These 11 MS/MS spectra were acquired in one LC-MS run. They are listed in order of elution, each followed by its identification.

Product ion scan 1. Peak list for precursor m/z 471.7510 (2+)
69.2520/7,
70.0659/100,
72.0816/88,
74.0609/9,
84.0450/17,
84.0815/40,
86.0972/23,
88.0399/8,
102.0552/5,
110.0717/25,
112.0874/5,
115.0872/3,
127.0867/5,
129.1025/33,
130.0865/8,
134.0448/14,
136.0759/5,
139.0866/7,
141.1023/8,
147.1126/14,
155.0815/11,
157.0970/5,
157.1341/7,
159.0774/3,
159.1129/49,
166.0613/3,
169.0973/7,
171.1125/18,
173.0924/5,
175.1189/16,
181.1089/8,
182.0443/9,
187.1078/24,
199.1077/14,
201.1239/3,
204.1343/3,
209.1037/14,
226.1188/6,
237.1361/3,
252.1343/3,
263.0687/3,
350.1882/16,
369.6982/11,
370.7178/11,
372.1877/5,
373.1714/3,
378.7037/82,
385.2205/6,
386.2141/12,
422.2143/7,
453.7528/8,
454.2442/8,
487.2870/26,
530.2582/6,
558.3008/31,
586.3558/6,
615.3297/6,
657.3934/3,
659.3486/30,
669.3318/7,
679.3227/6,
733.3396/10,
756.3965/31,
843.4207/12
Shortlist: {"VSPTATPNR": 0.95}
Mass error: -5.9 ppm
Backbone bonds with an ion: 6 of 8
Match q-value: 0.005
Stretches of unproven order: A5-T6, P7-N8
Peak annotations:
- 175.1189: y1
- 386.2141: y3
- 558.3008: y5
- 659.3486: y6
- 756.3965: y7
- 378.7037: y7²⁺
- 843.4207: y8
- 422.2143: y8²⁺
- 187.1078: b2
- 369.6982: y7-H2O²⁺
- 169.0973: b2-H2O
- 159.1129: a2
- 155.0815: internal TA-H2O
- 171.1125: internal PT-CO
- 173.0924: internal TA
- 199.1077: internal PT
- 70.0659: P immonium
- 72.0816: V immonium
- 74.0609: T immonium
- 112.0874: R-NH3 immonium

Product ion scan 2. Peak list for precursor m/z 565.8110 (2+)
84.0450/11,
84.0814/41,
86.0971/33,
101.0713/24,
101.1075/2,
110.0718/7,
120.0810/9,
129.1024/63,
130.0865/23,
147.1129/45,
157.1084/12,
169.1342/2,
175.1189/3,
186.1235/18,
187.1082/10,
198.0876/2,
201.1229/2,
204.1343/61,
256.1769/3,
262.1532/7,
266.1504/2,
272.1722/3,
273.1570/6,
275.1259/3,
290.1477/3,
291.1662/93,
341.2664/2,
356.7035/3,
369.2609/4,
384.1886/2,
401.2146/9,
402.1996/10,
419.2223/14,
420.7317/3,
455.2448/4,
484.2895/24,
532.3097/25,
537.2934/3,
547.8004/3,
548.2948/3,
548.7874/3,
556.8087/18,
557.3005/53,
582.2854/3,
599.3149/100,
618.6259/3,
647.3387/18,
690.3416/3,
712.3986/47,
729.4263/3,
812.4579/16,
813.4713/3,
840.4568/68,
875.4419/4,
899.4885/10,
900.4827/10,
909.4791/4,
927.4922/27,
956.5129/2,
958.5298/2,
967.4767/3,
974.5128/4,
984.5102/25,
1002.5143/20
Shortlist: {"RVLDDIQSGK": 0.99}
Mass error: -1.5 ppm
Backbone bonds with an ion: 9 of 9
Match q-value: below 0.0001
Stretches of unproven order: none
Peak annotations:
- 147.1129: y1
- 204.1343: y2
- 291.1662: y3
- 419.2223: y4
- 532.3097: y5
- 647.3387: y6
- 875.4419: y8
- 974.5128: y9
- 256.1769: b2
- 369.2609: b3
- 484.2895: b4
- 599.3149: b5
- 712.3986: b6
- 356.7035: b6²⁺
- 840.4568: b7
- 420.7317: b7²⁺
- 927.4922: b8
- 984.5102: b9
- 129.1024: y1-H2O
- 130.0865: y1-NH3
- 186.1235: y2-H2O
- 187.1082: y2-NH3
- 273.1570: y3-H2O
- 401.2146: y4-H2O
- 402.1996: y4-NH3
- 956.5129: y9-H2O
- 582.2854: b5-NH3
- 909.4791: b8-H2O
- 455.2448: b8-H2O²⁺
- 967.4767: b9-NH3
- 341.2664: a3
- 812.4579: a7
- 899.4885: a8
- 556.8087: precursor-H2O²⁺
- 557.3005: precursor-NH3²⁺
- 84.0450: Q-NH3 immonium
- 84.0814: K-NH3 immonium
- 86.0971: L/I immonium
- 101.0713: Q immonium
- 101.1075: K immonium

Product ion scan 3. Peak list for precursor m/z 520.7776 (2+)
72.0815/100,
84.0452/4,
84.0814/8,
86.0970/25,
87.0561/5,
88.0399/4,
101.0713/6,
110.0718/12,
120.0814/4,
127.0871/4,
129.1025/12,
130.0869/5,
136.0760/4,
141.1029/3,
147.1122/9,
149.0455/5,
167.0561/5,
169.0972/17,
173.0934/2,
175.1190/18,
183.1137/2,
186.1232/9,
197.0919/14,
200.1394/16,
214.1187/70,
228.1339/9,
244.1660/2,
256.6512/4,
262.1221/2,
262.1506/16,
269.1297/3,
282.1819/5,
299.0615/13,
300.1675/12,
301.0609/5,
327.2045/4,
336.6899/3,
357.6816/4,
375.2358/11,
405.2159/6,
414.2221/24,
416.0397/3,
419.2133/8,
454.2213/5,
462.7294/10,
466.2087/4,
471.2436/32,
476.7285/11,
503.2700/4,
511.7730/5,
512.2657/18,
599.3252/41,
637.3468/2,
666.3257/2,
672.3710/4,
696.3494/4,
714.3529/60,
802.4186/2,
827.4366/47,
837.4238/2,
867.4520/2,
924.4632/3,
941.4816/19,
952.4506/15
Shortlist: {"VNLDSHISR": 0.99}
Mass error: -0.4 ppm
Backbone bonds with an ion: 8 of 8
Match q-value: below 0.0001
Stretches of unproven order: none
Peak annotations:
- 175.1190: y1
- 262.1506: y2
- 375.2358: y3
- 256.6512: y4²⁺
- 599.3252: y5
- 300.1675: y5²⁺
- 714.3529: y6
- 357.6816: y6²⁺
- 827.4366: y7
- 414.2221: y7²⁺
- 941.4816: y8
- 471.2436: y8²⁺
- 214.1187: b2
- 327.2045: b3
- 666.3257: b6
- 696.3494: y6-H2O
- 405.2159: y7-H2O²⁺
- 924.4632: y8-NH3
- 462.7294: y8-NH3²⁺
- 197.0919: b2-NH3
- 186.1232: a2
- 511.7730: precursor-H2O²⁺
- 512.2657: precursor-NH3²⁺
- 200.1394: internal NL-CO
- 228.1339: internal NL
- 72.0815: V immonium
- 86.0970: L/I immonium
- 87.0561: N immonium
- 88.0399: D immonium
- 110.0718: H immonium

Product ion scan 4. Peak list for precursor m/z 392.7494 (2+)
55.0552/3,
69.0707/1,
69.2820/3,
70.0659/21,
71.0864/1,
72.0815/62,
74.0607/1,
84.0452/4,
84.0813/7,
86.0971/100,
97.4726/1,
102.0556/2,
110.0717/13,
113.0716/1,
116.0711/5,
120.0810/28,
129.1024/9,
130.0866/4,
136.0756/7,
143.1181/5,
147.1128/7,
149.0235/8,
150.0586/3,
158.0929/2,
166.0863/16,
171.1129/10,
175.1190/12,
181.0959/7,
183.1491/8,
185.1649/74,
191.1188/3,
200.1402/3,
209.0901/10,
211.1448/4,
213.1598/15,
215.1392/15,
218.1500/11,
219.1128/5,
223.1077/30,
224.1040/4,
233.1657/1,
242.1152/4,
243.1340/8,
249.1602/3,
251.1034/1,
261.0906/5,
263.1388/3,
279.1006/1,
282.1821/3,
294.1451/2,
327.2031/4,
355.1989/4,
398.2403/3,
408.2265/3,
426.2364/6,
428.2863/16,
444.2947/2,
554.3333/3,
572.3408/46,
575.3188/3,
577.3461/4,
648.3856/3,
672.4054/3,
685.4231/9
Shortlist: {"VIGSPIAK": 0.95}
Mass error: -1.5 ppm
Backbone bonds with an ion: 5 of 7
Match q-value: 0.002
Stretches of unproven order: G3-S4, P5-I6
Peak annotations:
- 147.1128: y1
- 218.1500: y2
- 428.2863: y4
- 572.3408: y6
- 685.4231: y7
- 213.1598: b2
- 129.1024: y1-H2O
- 130.0866: y1-NH3
- 200.1402: y2-H2O
- 249.1602: y5-H2O²⁺
- 554.3333: y6-H2O
- 185.1649: a2
- 143.1181: internal IG-CO
- 171.1129: internal IG
- 183.1491: internal PI-CO
- 211.1448: internal PI
- 224.1040: internal GSP-H2O
- 242.1152: internal GSP
- 282.1821: internal PIA
- 355.1989: internal IGSP
- 70.0659: P immonium
- 72.0815: V immonium
- 84.0813: K-NH3 immonium
- 86.0971: L/I immonium

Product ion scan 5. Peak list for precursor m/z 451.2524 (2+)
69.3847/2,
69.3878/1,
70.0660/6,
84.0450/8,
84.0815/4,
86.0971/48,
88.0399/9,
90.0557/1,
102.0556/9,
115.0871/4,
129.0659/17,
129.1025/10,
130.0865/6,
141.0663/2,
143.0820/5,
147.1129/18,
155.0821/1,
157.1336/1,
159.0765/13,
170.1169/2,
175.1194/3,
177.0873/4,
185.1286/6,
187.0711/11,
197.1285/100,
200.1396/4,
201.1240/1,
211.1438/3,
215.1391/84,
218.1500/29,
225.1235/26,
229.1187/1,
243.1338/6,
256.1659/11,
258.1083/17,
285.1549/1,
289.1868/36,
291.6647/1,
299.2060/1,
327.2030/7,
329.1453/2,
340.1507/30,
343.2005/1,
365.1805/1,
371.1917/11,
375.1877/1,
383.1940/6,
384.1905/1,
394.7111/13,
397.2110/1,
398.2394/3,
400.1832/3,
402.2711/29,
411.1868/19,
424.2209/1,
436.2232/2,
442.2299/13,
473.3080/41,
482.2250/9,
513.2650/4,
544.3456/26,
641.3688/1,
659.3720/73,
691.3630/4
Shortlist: {"EIDAALAAK": 0.99}
Mass error: -1.6 ppm
Backbone bonds with an ion: 7 of 8
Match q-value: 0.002
Stretches of unproven order: E1-I2
Peak annotations:
- 147.1129: y1
- 218.1500: y2
- 289.1868: y3
- 402.2711: y4
- 473.3080: y5
- 544.3456: y6
- 659.3720: y7
- 243.1338: b2
- 129.1025: y1-H2O
- 130.0865: y1-NH3
- 200.1396: y2-H2O
- 201.1240: y2-NH3
- 225.1235: b2-H2O
- 340.1507: b3-H2O
- 411.1868: b4-H2O
- 482.2250: b5-H2O
- 102.0556: a1
- 215.1391: a2
- 115.0871: internal AA-CO
- 143.0820: internal AA
- 157.1336: internal AL-CO
- 159.0765: internal DA-CO
- 185.1286: internal AL
- 187.0711: internal DA
- 229.1187: internal ID
- 256.1659: internal AAL
- 258.1083: internal DAA
- 327.2030: internal AALA
- 371.1917: internal IDAA
- 84.0450: E-H2O immonium
- 84.0815: K-NH3 immonium
- 86.0971: L/I immonium
- 88.0399: D immonium

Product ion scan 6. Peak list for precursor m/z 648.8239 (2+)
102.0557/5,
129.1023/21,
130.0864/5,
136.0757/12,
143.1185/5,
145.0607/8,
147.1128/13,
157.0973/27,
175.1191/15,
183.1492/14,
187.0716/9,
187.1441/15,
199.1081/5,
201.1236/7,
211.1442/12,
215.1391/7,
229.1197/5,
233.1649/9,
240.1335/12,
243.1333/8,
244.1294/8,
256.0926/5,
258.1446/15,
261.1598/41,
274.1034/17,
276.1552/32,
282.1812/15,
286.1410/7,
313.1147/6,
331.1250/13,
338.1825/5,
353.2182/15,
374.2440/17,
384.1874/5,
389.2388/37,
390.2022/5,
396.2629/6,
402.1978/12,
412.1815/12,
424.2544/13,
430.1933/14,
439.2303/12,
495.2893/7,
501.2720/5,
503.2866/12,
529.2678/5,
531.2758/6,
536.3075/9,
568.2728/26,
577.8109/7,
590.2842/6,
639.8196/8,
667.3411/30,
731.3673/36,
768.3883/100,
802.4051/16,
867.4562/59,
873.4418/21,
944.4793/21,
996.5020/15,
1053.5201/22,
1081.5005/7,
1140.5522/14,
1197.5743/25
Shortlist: {"VGSGEVTVETYR": 0.99}
Mass error: -1.9 ppm
Backbone bonds with an ion: 11 of 11
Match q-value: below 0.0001
Stretches of unproven order: none
Peak annotations:
- 175.1191: y1
- 338.1825: y2
- 439.2303: y3
- 568.2728: y4
- 667.3411: y5
- 768.3883: y6
- 867.4562: y7
- 996.5020: y8
- 1053.5201: y9
- 1140.5522: y10
- 1197.5743: y11
- 157.0973: b2
- 244.1294: b3
- 430.1933: b5
- 590.2842: y11-H2O²⁺
- 412.1815: b5-H2O
- 129.1023: a2
- 402.1978: a5
- 639.8196: precursor-H2O²⁺
- 145.0607: internal GS
- 187.0716: internal GE
- 201.1236: internal VT
- 229.1197: internal EV
- 256.0926: internal SGE-H2O
- 274.1034: internal SGE
- 286.1410: internal GEV
- 331.1250: internal GSGE
- 102.0557: E immonium
- 136.0757: Y immonium

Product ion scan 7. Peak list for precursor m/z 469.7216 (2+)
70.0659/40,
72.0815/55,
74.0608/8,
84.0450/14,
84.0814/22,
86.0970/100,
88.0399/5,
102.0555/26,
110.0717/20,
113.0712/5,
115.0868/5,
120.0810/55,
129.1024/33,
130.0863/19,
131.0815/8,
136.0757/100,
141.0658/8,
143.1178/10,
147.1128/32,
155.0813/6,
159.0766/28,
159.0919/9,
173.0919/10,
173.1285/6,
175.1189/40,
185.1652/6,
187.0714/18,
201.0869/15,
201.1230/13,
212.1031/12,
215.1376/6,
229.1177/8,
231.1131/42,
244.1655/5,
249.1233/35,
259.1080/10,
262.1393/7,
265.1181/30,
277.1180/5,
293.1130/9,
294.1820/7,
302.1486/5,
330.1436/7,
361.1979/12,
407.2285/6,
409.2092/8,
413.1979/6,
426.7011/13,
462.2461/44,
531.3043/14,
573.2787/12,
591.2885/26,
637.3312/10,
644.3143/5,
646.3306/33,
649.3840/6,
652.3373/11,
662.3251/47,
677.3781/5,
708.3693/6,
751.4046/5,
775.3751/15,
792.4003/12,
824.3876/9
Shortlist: {"EFAETWR": 0.99}
Mass error: -0.8 ppm
Backbone bonds with an ion: 5 of 6
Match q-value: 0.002
Stretches of unproven order: E1-F2
Peak annotations:
- 175.1189: y1
- 361.1979: y2
- 462.2461: y3
- 591.2885: y4
- 662.3251: y5
- 277.1180: b2
- 573.2787: y4-H2O
- 644.3143: y5-H2O
- 259.1080: b2-H2O
- 330.1436: b3-H2O
- 102.0555: a1
- 249.1233: a2
- 74.0608: T immonium
- 84.0450: E-H2O immonium
- 120.0810: F immonium
- 159.0919: W immonium

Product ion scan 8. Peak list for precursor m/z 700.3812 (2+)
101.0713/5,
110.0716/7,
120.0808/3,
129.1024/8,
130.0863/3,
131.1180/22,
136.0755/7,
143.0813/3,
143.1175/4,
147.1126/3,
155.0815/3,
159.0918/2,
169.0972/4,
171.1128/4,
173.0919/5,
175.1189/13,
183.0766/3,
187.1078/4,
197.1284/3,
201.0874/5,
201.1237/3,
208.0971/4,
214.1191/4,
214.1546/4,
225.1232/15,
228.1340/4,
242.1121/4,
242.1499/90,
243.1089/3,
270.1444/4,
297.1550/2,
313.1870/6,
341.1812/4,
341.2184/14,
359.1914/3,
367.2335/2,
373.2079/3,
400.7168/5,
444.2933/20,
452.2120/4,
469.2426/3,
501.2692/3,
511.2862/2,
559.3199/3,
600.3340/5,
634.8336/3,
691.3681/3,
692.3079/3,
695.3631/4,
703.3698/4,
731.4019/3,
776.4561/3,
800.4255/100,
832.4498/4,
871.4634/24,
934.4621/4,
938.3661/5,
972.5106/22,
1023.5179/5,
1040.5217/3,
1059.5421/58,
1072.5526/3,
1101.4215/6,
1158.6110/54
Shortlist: {"LQVSTAPGSDGIVR": 0.99}
Mass error: +0.8 ppm
Backbone bonds with an ion: 9 of 13
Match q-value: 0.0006
Stretches of unproven order: L1-Q2, G8-S9, G11-V13
Peak annotations:
- 175.1189: y1
- 444.2933: y4
- 559.3199: y5
- 703.3698: y7
- 800.4255: y8
- 400.7168: y8²⁺
- 871.4634: y9
- 972.5106: y10
- 1059.5421: y11
- 1158.6110: y12
- 242.1499: b2
- 341.2184: b3
- 600.3340: b6
- 634.8336: y13-H2O²⁺
- 225.1232: b2-NH3
- 511.2862: b5-H2O
- 214.1546: a2
- 143.1175: internal GI-CO
- 155.0815: internal PG
- 169.0972: internal AP
- 171.1128: internal GI
- 173.0919: internal TA
- 187.1078: internal VS
- 228.1340: internal QV
- 242.1121: internal PGS
- 270.1444: internal TAP
- 359.1914: internal VSTA
- 101.0713: Q immonium

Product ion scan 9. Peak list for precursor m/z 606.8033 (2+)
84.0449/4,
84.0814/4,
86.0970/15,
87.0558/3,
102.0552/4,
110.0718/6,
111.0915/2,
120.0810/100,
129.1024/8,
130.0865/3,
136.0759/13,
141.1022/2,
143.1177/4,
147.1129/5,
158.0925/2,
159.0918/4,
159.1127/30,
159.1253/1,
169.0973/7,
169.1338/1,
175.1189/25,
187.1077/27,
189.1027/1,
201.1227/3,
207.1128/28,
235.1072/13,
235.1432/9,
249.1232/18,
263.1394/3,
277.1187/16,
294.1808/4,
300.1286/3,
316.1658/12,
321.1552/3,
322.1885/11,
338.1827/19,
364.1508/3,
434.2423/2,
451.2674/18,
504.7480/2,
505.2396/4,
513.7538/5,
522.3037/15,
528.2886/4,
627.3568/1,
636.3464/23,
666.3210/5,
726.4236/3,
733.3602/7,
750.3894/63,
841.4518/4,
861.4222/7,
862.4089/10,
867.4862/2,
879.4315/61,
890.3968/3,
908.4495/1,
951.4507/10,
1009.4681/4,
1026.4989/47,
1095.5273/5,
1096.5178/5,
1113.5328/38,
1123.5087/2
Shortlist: {"VSFENNALYR": 0.99}
Mass error: -1.2 ppm
Backbone bonds with an ion: 9 of 9
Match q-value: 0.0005
Stretches of unproven order: none
Peak annotations:
- 175.1189: y1
- 338.1827: y2
- 451.2674: y3
- 522.3037: y4
- 636.3464: y5
- 750.3894: y6
- 879.4315: y7
- 1026.4989: y8
- 513.7538: y8²⁺
- 1113.5328: y9
- 187.1077: b2
- 158.0925: y1-NH3
- 321.1552: y2-NH3
- 434.2423: y3-NH3
- 733.3602: y6-NH3
- 861.4222: y7-H2O
- 862.4089: y7-NH3
- 1009.4681: y8-NH3
- 504.7480: y8-H2O²⁺
- 505.2396: y8-NH3²⁺
- 1095.5273: y9-H2O
- 169.0973: b2-H2O
- 316.1658: b3-H2O
- 159.1127: a2
- 207.1128: internal SF-CO
- 235.1072: internal SF
- 249.1232: internal FE-CO
- 277.1187: internal FE
- 300.1286: internal NNA
- 364.1508: internal SFE
- 84.0449: E-H2O immonium
- 86.0970: L/I immonium
- 87.0558: N immonium
- 102.0552: E immonium
- 120.0810: F immonium
- 136.0759: Y immonium

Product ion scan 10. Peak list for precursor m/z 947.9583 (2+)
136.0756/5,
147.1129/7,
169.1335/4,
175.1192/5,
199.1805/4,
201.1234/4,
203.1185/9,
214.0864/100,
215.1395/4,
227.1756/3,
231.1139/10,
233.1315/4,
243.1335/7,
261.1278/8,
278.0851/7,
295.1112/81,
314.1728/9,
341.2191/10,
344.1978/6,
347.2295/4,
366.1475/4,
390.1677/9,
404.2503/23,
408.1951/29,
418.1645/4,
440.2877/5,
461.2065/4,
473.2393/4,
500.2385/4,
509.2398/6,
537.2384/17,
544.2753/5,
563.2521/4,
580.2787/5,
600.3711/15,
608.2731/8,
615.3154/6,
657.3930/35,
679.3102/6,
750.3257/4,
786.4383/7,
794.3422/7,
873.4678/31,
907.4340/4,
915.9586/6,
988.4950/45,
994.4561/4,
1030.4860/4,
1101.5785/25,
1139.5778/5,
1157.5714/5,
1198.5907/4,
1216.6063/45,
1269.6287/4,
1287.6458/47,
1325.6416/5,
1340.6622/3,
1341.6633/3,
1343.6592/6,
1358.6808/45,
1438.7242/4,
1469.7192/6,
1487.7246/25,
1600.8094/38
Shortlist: {"FM(+15.99)LEAADIDSEGPVGSLK": 0.99}
Mass error: -0.5 ppm
Backbone bonds with an ion: 14 of 17
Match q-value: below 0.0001
Stretches of unproven order: F1-M2, P13-V14, S16-L17
Peak annotations:
- 147.1129: y1
- 347.2295: y3
- 404.2503: y4
- 600.3711: y6
- 657.3930: y7
- 786.4383: y8
- 873.4678: y9
- 988.4950: y10
- 1101.5785: y11
- 1216.6063: y12
- 1287.6458: y13
- 1358.6808: y14
- 1487.7246: y15
- 1600.8094: y16
- 295.1112: b2
- 408.1951: b3
- 537.2384: b4
- 608.2731: b5
- 679.3102: b6
- 794.3422: b7
- 1198.5907: y12-H2O
- 1269.6287: y13-H2O
- 1340.6622: y14-H2O
- 1341.6633: y14-NH3
- 1469.7192: y15-H2O
- 231.1139: b2-CH4SO
- 344.1978: b3-CH4SO
- 473.2393: b4-CH4SO
- 544.2753: b5-CH4SO
- 615.3154: b6-CH4SO
- 509.2398: a4
- 580.2787: a5
- 915.9586: precursor-CH4SO²⁺
- 201.1234: internal SL
- 215.1395: internal LE-CO
- 233.1315: internal M(+15.99)L-CO
- 243.1335: internal LE
- 261.1278: internal M(+15.99)L
- 314.1728: internal LEA
- 390.1677: internal M(+15.99)LE
- 461.2065: internal M(+15.99)LEA

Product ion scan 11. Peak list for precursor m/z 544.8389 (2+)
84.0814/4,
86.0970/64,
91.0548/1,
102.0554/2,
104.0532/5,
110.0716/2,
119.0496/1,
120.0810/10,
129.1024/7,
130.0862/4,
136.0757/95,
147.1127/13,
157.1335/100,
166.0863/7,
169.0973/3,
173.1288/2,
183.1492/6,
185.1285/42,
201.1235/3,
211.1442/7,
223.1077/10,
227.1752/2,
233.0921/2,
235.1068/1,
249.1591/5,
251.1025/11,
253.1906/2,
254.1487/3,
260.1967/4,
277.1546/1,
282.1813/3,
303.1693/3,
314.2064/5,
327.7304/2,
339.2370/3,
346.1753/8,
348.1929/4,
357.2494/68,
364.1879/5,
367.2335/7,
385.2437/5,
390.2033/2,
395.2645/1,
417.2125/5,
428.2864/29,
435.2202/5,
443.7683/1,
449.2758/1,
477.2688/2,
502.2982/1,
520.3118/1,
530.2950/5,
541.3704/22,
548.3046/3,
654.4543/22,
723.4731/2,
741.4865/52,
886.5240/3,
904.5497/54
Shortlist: {"ALYSLLAPIK": 0.99}
Mass error: -0.8 ppm
Backbone bonds with an ion: 8 of 9
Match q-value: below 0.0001
Stretches of unproven order: A1-L2
Peak annotations:
- 147.1127: y1
- 260.1967: y2
- 357.2494: y3
- 428.2864: y4
- 541.3704: y5
- 654.4543: y6
- 327.7304: y6²⁺
- 741.4865: y7
- 904.5497: y8
- 185.1285: b2
- 348.1929: b3
- 435.2202: b4
- 548.3046: b5
- 129.1024: y1-H2O
- 130.0862: y1-NH3
- 339.2370: y3-H2O
- 723.4731: y7-H2O
- 443.7683: y8-H2O²⁺
- 417.2125: b4-H2O
- 530.2950: b5-H2O
- 157.1335: a2
- 520.3118: a5
- 169.0973: internal AP
- 173.1288: internal SL-CO
- 183.1492: internal PI-CO
- 201.1235: internal SL
- 211.1442: internal PI
- 223.1077: internal YS-CO
- 227.1752: internal LL
- 233.0921: internal YS-H2O
- 249.1591: internal LY-CO
- 251.1025: internal YS
- 277.1546: internal LY
- 282.1813: internal LAP
- 314.2064: internal SLL
- 346.1753: internal LYS-H2O
- 364.1879: internal LYS
- 385.2437: internal SLLA
- 395.2645: internal LLAP
- 477.2688: internal LYSL
- 84.0814: K-NH3 immonium
- 86.0970: L/I immonium
- 136.0757: Y immonium

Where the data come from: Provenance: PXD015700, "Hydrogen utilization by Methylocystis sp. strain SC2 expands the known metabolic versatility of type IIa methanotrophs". organism=Methylocystis hydrogenophila. Recorded for this sample: strain: SC2; material: cells. Digestion of the proteins employed trypsin. Acquisition was done on Q Exactive.